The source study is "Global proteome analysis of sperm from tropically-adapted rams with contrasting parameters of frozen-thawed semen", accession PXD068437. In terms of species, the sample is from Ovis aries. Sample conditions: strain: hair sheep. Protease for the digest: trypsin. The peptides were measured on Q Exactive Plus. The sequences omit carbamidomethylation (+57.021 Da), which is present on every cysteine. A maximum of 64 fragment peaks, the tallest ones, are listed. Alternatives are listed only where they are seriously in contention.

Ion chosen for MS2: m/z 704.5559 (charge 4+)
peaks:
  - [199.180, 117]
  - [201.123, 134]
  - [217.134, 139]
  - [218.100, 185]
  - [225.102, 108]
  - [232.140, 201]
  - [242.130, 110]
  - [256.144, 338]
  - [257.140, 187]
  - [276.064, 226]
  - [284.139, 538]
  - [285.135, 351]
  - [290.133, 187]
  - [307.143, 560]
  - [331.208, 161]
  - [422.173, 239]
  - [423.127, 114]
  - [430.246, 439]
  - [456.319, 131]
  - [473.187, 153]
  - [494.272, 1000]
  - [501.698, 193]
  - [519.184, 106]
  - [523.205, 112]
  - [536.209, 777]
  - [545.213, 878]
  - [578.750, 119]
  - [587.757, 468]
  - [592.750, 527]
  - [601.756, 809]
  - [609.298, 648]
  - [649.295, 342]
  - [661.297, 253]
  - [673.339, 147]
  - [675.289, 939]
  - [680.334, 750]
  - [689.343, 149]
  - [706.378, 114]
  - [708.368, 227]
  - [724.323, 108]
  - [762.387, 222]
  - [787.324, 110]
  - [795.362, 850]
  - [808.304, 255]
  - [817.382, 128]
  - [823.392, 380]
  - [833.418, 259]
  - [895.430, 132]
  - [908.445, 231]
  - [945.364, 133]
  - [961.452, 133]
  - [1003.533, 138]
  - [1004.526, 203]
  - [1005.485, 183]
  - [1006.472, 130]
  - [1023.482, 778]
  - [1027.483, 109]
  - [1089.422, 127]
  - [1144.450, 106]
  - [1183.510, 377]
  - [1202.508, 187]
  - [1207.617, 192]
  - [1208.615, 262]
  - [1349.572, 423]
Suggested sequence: HFDCTFHGSIFPWCS(fo)LDADYVGR (confidence 90%)
Calculated monoisotopic mass: 2814.1955 Da
Share of listed intensity explained: 63%
Bonds covered: 16 of 22
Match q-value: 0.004
Precursor neutral mass: 2814.194 Da
Residues the ladder does not order: H1-F2, D3-F6, P12-W13, G22-R23
Peak labels: 201.123 int(SI), 232.140 y2, 256.144 int(PW-28), 257.140 a2, 276.064 int(DC), 284.139 int(PW), 285.135 b2, 331.208 y3, 473.187 b7^2+, 494.272 y4, 501.698 b8^2+, 536.209 b9-18^2+, 545.213 b9^2+, 592.750 b10-18^2+, 601.756 b10^2+, 609.298 y5, 675.289 b11^2+, 680.334 y6, 795.362 y7, 808.304 b6, 908.445 y8, 945.364 b7, 1023.482 y9, 1089.422 b9, 1183.510 y10, 1202.508 b10, 1349.572 b11